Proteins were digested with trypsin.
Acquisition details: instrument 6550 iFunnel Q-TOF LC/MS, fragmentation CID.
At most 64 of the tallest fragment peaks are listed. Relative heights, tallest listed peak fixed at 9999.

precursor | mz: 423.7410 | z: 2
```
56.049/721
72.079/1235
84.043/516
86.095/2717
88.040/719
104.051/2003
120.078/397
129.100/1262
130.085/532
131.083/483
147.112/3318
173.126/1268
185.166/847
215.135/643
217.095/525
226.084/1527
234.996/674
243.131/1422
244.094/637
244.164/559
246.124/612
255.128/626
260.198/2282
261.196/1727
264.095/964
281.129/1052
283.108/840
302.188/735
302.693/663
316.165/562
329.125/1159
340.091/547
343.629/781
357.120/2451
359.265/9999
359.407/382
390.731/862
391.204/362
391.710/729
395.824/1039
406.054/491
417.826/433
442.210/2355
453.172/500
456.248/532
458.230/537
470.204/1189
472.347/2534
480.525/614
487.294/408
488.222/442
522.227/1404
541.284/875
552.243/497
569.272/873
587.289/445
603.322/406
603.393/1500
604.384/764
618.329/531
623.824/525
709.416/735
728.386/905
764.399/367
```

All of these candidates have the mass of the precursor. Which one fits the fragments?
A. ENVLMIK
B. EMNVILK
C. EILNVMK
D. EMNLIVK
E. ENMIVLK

Best fit: E

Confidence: 99%
Peaks accounted for:
- immonium V, 72.079
- immonium L/I, 86.095
- immonium M, 104.051
- y(1)-17, 130.085
- y(1), 147.112
- b(2)-18, 226.084
- b(2), 244.094
- y(2), 260.198
- b(3)-18, 357.120
- y(3), 359.265
- b(4)-18, 470.204
- y(4), 472.347
- b(4), 488.222
- b(5)-18, 569.272
- b(5), 587.289
- y(5), 603.393